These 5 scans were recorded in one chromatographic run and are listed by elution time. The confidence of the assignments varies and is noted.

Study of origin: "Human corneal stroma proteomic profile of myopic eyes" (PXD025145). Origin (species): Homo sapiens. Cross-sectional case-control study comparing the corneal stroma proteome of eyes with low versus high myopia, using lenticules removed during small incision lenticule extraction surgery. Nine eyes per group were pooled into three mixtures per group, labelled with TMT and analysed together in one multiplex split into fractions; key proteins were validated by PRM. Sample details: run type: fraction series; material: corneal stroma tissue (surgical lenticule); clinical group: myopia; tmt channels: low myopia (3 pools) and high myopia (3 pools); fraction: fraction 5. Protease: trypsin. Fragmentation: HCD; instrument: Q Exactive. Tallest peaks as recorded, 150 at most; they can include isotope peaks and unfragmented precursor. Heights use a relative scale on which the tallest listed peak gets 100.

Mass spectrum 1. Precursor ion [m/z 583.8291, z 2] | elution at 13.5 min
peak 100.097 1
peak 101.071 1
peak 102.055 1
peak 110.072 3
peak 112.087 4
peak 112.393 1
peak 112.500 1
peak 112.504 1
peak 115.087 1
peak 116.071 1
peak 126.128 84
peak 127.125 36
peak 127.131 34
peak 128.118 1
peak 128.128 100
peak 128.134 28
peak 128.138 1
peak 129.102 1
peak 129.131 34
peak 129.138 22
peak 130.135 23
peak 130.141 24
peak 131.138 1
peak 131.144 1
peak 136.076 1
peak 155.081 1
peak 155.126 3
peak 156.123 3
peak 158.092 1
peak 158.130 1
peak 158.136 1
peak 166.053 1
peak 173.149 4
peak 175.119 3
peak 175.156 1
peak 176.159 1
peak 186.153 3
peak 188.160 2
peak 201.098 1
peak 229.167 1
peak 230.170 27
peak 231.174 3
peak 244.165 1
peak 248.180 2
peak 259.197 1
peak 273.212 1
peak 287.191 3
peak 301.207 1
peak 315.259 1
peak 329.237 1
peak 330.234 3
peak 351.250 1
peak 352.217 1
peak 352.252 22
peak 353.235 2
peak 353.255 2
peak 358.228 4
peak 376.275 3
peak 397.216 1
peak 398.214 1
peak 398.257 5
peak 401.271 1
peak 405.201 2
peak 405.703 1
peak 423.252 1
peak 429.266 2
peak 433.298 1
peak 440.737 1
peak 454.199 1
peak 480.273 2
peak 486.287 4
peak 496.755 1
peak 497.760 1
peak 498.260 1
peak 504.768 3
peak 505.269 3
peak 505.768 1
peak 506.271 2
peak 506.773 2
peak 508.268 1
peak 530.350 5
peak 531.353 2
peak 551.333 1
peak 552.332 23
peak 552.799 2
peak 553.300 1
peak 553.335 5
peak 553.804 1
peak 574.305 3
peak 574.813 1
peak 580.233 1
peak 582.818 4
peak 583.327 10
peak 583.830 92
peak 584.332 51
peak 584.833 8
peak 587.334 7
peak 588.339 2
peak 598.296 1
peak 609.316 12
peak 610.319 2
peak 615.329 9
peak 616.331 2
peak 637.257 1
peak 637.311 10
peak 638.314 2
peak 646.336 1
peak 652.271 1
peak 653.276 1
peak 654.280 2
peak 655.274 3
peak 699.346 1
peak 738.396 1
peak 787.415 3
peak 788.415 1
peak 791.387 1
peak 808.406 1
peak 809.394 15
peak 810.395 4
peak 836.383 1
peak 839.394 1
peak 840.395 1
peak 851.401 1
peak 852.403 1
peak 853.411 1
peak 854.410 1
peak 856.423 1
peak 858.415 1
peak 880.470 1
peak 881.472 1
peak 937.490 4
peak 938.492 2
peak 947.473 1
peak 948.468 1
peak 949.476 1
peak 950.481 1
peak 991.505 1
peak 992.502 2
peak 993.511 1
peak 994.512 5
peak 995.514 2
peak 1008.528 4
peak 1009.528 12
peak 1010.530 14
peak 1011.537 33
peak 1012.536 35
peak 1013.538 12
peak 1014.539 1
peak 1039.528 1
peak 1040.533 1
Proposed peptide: (tmt)-GAAGEPGK(tmt) with a sodium ion in place of a proton (+21.982 Da); the site is not settled - weak
Fragment annotation:
reporter ion	126.128
reporter ion	127.125
reporter ion	127.131
reporter ion	128.128
reporter ion	128.134
reporter ion	128.138
reporter ion	129.131
reporter ion	129.138
reporter ion	130.135
reporter ion	130.141
reporter ion	131.138
reporter ion	131.144
tag ion	230.170
tag ion 13C	231.174
a1	259.197
b1	287.191
a2	330.234
b2	358.228
y1	376.275
a3	401.271
b3	429.266
y2	433.298
y7++	440.737
b4	486.287
y3	530.350
y3 13C	531.353
precursor++	583.830
precursor++ 13C	584.332
precursor++ 13C2	584.833
a5	609.316
a5 13C	610.319
b5	637.311
b5 13C	638.314
y5	738.396
b7	791.387
y7	880.470
y7 13C	881.472

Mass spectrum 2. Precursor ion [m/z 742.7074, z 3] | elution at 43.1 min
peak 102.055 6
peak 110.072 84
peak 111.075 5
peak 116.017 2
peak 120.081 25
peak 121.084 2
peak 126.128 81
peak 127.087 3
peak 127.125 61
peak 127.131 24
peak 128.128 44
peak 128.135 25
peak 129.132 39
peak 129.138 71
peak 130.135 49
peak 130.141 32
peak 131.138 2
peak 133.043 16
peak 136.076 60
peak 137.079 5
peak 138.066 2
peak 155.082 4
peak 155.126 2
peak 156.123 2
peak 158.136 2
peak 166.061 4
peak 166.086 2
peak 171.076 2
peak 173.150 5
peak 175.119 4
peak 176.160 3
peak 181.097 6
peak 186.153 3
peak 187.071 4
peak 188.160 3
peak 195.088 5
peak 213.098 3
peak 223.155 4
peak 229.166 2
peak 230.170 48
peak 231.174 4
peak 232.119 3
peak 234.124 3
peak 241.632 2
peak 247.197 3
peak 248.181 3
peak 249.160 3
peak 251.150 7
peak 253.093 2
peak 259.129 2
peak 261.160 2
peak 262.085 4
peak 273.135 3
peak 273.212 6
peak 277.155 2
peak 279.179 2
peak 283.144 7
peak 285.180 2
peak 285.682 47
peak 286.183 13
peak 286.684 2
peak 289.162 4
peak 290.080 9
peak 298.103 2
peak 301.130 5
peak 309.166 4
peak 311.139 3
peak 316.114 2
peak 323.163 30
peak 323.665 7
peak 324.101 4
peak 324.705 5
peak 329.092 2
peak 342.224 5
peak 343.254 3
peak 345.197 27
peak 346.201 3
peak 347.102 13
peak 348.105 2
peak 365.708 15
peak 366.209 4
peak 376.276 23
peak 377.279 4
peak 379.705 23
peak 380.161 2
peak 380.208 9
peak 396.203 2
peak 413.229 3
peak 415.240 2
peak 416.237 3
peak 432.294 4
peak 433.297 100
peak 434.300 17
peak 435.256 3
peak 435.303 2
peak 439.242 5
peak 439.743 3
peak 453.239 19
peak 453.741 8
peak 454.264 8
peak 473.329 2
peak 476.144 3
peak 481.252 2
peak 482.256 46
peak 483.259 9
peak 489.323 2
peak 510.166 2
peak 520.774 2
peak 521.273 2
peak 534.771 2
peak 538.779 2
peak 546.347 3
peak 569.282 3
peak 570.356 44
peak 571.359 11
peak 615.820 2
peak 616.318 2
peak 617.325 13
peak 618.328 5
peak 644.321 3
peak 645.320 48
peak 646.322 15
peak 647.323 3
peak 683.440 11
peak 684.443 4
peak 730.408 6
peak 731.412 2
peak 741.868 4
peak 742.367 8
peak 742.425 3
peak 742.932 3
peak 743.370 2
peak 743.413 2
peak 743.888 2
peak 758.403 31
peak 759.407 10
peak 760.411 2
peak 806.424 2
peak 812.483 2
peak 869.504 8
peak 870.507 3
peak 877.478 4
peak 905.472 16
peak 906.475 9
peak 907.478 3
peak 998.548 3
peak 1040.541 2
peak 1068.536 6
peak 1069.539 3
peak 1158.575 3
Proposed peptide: (tmt)-DHYIFYC(cam)EGELHGK(tmt) - very strong
Fragment annotation:
imm. E	102.055
imm. H	110.072
imm. H 13C	111.075
imm. F	120.081
imm. F 13C	121.084
reporter ion	126.128
reporter ion	127.125
reporter ion	127.131
reporter ion	128.128
reporter ion	128.135
reporter ion	129.132
reporter ion	129.138
reporter ion	130.135
reporter ion	130.141
reporter ion	131.138
imm. C(cam)	133.043
imm. Y	136.076
imm. Y 13C	137.079
internal EG	187.071
internal HG	195.088
internal LH-CO	223.155
tag ion	230.170
tag ion 13C	231.174
b2++	241.632
internal YI-CO	249.160
internal LH	251.150
internal IF	261.160
internal C(cam)E-CO	262.085
internal HY-CO	273.135
internal YI	277.155
internal FY-CO	283.144
y3++	285.682
y3++ 13C	286.183
y3++ 13C2	286.684
internal C(cam)E	290.080
internal EGE-H2O	298.103
internal HY	301.130
internal FY	311.139
internal EGE	316.114
b3++	323.163
b3++ 13C	323.665
internal YC(cam)	324.101
internal C(cam)EG-H2O	329.092
y4++	342.224
b1	345.197
b1 13C	346.201
internal C(cam)EG	347.102
internal C(cam)EG 13C	348.105
y1	376.276
y1 13C	377.279
b4++	379.705
b4++ 13C	380.208
y2	433.297
y2 13C	434.300
y6++	435.256
y2 13C2	435.303
b5++	453.239
b5++ 13C	453.741
a2	454.264
internal C(cam)EGE	476.144
b2	482.256
b2 13C	483.259
internal YC(cam)EG	510.166
b6++	534.771
y3	570.356
y3 13C	571.359
a3	617.325
a3 13C	618.328
b3	645.320
b3 13C	646.322
b3 13C2	647.323
y4	683.440
y4 13C	684.443
a4	730.408
a4 13C	731.412
b4	758.403
b4 13C	759.407
b4 13C2	760.411
y5	812.483
y6	869.504
y6 13C	870.507
a5	877.478
b5	905.472
b5 13C	906.475
b5 13C2	907.478
y7	998.548
a6	1040.541
b6	1068.536
b6 13C	1069.539
y8	1158.575

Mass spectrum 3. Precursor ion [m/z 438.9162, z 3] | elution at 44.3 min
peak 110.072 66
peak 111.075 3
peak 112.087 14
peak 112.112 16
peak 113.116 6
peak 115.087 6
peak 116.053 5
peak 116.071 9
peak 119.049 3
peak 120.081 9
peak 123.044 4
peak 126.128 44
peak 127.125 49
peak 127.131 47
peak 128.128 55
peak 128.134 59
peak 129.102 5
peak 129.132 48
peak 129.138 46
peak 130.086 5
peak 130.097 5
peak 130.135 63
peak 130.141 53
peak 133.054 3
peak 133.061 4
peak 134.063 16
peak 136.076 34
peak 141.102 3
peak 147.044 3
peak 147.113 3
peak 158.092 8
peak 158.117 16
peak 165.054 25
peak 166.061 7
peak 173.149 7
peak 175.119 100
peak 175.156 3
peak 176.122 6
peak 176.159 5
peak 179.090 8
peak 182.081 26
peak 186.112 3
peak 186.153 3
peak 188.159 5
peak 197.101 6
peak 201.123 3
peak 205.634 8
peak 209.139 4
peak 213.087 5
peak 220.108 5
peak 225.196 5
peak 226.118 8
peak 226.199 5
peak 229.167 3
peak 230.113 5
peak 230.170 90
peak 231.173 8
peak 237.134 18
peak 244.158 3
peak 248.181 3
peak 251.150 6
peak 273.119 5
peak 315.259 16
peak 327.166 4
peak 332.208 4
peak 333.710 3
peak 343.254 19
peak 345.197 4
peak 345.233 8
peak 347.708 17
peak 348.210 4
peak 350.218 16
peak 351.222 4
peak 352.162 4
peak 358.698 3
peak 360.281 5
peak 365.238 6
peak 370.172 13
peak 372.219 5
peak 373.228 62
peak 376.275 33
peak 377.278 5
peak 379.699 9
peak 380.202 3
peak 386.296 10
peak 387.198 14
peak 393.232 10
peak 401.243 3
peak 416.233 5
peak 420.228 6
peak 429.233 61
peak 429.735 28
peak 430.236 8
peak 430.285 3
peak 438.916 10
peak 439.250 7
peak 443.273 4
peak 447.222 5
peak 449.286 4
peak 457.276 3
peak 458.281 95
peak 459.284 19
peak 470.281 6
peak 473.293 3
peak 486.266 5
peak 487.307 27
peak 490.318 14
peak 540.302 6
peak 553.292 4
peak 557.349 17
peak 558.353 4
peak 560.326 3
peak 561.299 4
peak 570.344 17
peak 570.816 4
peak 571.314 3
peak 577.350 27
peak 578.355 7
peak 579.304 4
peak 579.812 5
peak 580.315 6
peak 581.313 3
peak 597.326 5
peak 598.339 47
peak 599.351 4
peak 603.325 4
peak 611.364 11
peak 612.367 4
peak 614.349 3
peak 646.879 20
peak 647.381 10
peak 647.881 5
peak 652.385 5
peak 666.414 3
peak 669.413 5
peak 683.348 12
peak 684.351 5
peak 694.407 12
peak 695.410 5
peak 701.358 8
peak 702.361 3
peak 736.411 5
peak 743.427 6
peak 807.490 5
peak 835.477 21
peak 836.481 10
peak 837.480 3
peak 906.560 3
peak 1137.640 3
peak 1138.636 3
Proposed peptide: (tmt)-IDVHLVPDR plus a sodium ion in place of a proton (+21.982 Da), site not determined - strong
Fragment annotation:
imm. H	110.072
imm. H 13C	111.075
imm. R-NH3	112.087
reporter ion	126.128
reporter ion	127.125
reporter ion	127.131
reporter ion	128.128
reporter ion	128.134
reporter ion	129.132
reporter ion	129.138
reporter ion	130.135
reporter ion	130.141
y1-NH3	158.092
y1	175.119
y1 13C	176.122
tag ion	230.170
tag ion 13C	231.173
a1	315.259
b1	343.254
b4++	347.708
b4++ 13C	348.210
internal VHL	350.218
internal VHL 13C	351.222
internal DVH	352.162
y6++	379.699
y6++ 13C	380.202
y7-H2O++	420.228
y7++	429.233
y7++ 13C	429.735
y7++ 13C2	430.236
a2	430.285
precursor+++	438.916
precursor+++ 13C	439.250
internal LVPD(na)	447.222
internal VHLV	449.286
b2	458.281
b2 13C	459.284
b3	557.349
b3 13C	558.353
b8++	570.816
b8++ 13C	571.314
y5-H2O	603.325
a4	666.414
b4	694.407
b4 13C	695.410
b5	807.490
b6	906.560

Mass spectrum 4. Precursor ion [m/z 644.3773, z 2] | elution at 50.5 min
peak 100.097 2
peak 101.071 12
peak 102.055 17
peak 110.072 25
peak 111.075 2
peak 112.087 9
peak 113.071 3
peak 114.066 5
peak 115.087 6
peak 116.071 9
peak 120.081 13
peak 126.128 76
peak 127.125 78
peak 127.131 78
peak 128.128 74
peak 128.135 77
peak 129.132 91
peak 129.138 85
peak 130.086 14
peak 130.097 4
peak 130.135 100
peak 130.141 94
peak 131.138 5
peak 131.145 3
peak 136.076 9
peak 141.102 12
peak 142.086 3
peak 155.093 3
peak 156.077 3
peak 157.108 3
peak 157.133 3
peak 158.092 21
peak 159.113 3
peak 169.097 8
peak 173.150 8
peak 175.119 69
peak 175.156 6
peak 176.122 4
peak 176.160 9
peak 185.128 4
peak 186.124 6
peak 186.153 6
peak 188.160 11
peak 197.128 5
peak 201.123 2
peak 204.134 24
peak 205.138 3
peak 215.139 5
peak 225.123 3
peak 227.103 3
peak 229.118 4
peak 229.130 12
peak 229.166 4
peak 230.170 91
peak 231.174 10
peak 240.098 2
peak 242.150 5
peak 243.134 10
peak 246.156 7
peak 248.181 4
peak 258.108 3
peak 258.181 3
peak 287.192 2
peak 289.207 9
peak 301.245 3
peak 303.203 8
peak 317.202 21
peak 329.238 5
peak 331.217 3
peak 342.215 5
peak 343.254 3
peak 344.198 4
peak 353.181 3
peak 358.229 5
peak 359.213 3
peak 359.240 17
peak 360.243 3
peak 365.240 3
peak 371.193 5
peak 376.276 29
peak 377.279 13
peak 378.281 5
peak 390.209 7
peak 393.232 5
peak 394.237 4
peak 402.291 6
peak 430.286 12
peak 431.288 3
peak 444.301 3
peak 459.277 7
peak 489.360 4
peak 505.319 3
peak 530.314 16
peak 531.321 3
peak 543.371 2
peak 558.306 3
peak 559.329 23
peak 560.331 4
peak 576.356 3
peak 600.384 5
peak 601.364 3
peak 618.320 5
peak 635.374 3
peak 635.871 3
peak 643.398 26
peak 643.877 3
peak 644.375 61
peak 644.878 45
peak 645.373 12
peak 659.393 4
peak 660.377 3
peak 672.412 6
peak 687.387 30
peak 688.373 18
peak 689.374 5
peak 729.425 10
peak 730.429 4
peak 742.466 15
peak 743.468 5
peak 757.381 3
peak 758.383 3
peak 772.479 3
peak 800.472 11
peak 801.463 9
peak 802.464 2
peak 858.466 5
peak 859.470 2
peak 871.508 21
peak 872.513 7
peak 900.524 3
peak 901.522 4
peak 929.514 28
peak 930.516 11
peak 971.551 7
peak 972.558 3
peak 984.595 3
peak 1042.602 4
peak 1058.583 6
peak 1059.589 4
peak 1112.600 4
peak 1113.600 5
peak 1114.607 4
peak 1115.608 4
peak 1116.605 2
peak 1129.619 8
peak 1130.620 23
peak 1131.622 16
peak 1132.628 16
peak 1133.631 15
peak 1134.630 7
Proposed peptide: (tmt)-SLEQLQ(deam)LAR - strong; (tmt)-SLEQ(deam)LQLAR - very weak
Fragment annotation, assuming the first:
imm. Q	101.071
imm. E	102.055
imm. R-NH3	112.087
reporter ion	126.128
reporter ion	127.125
reporter ion	127.131
reporter ion	128.128
reporter ion	128.135
reporter ion	129.132
reporter ion	129.138
reporter ion	130.135
reporter ion	130.141
reporter ion	131.138
reporter ion	131.145
y1-H2O	157.108
y1-NH3	158.092
y1	175.119
y1 13C	176.122
y2-NH3	229.130
tag ion	230.170
tag ion 13C	231.174
y2	246.156
a1	289.207
b1	317.202
y3-NH3	342.215
internal LEQ-H2O	353.181
y3	359.240
y3 13C	360.243
internal LEQ	371.193
a2	402.291
b2	430.286
b2 13C	431.288
b3	559.329
b3 13C	560.331
y5	601.364
precursor-H2O++	635.374
precursor-H2O++ 13C	635.871
precursor++	644.375
precursor++ 13C	644.878
a4	659.393
b4	687.387
y6	729.425
y6 13C	730.429
a5	772.479
b5	800.472
y7	858.466
y7 13C	859.470
a6	901.522
b6	929.514
b6 13C	930.516
y8	971.551
y8 13C	972.558
b7	1042.602

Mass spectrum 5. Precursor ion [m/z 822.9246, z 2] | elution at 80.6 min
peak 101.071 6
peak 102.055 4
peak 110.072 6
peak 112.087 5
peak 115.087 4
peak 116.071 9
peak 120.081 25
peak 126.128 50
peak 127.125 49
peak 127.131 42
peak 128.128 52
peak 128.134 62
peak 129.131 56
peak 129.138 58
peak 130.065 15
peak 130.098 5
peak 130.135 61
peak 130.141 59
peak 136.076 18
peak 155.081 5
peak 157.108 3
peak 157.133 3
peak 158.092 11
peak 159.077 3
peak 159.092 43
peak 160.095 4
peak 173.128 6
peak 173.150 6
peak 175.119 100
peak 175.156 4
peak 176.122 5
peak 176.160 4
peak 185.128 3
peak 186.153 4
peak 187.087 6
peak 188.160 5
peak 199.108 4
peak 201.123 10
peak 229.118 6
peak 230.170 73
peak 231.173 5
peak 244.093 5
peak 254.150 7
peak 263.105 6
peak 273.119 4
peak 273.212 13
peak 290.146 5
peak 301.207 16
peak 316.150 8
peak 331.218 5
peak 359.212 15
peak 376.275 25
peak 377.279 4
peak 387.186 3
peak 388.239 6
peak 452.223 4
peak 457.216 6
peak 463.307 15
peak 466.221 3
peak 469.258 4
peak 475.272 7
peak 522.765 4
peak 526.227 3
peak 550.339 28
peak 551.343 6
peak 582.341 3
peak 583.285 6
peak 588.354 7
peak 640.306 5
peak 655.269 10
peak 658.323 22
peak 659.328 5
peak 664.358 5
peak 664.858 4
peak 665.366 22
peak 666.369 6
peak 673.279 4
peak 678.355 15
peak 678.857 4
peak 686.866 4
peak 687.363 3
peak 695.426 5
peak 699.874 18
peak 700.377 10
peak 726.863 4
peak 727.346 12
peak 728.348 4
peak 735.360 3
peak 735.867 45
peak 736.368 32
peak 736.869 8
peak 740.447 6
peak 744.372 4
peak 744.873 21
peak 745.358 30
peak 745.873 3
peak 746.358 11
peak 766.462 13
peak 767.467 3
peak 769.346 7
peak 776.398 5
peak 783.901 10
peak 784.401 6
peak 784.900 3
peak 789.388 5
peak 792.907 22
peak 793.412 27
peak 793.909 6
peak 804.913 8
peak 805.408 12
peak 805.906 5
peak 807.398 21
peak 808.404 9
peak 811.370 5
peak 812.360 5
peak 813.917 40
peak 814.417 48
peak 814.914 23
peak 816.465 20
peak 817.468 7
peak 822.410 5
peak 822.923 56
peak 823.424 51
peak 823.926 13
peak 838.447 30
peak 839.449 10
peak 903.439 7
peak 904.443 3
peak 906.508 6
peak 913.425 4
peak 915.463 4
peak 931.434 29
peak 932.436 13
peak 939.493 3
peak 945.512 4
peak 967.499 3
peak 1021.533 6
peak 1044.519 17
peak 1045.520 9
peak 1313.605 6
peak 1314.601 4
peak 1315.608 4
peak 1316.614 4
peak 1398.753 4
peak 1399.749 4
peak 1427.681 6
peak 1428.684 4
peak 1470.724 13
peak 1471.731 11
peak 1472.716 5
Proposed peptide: (tmt)-ASSIIDELFQDR plus a sodium ion in place of a proton (+21.982 Da), site not determined - strong
Fragment annotation:
imm. Q	101.071
imm. E	102.055
imm. R-NH3	112.087
imm. F	120.081
reporter ion	126.128
reporter ion	127.125
reporter ion	127.131
reporter ion	128.128
reporter ion	128.134
reporter ion	129.131
reporter ion	129.138
reporter ion	130.135
reporter ion	130.141
y1-H2O	157.108
y1-NH3	158.092
y1	175.119
y1 13C	176.122
tag ion	230.170
tag ion 13C	231.173
y2-NH3	273.119
a1	273.212
y2	290.146
b1	301.207
b2	388.239
b3	475.272
b4	588.354
y5	678.355
y6-H2O	789.388
y6	807.398
y6 13C	808.404
precursor-H2O++	813.917
precursor-NH3++	814.417
precursor-NH3++ 13C	814.914
precursor++	822.923
precursor++ 13C	823.424
precursor++ 13C2	823.926
b6	838.447
b6 13C	839.449
b11	1470.724
b11 13C	1471.731